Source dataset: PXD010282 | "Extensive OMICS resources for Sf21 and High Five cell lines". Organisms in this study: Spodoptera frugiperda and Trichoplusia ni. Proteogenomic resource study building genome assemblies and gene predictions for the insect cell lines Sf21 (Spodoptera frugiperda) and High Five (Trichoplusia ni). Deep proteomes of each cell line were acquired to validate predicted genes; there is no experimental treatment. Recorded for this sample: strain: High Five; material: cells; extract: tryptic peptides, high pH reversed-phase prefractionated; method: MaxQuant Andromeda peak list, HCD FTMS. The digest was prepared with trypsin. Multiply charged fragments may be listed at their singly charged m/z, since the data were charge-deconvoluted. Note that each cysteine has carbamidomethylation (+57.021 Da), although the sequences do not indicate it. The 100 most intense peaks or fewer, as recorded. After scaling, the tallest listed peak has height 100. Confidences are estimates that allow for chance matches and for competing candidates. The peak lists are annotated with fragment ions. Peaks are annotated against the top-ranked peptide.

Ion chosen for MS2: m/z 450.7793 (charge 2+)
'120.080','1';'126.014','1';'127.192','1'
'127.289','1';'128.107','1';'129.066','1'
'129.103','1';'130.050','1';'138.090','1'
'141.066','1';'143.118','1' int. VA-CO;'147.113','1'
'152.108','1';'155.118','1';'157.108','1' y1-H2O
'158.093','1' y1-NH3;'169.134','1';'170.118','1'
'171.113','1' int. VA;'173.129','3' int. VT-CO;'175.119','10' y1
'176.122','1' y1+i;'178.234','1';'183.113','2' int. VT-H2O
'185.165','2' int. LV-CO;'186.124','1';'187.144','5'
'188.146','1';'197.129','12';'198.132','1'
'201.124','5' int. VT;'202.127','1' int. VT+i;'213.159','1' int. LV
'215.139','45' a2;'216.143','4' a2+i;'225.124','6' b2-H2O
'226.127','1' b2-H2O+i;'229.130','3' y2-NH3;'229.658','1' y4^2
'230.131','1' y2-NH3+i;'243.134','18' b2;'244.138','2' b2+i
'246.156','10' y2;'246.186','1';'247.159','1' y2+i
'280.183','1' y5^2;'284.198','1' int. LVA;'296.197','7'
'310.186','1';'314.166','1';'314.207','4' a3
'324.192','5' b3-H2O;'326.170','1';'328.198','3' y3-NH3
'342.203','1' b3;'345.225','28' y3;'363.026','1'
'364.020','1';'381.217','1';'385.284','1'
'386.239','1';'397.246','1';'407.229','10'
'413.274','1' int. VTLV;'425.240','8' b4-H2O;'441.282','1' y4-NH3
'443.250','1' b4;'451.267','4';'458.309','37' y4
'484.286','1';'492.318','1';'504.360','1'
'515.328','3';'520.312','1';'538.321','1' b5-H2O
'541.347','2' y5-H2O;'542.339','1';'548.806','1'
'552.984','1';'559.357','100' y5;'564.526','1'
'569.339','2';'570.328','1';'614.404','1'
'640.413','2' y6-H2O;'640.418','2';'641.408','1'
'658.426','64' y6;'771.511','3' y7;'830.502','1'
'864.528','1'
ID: ELVTLVAR
How sure: confident
Calculated monoisotopic mass: 899.5440 Da | Precursor error: +0.0 ppm | Explained intensity: 86% | Bonds covered: 7 of 7 | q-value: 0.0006 | Observed mass: 899.544 Da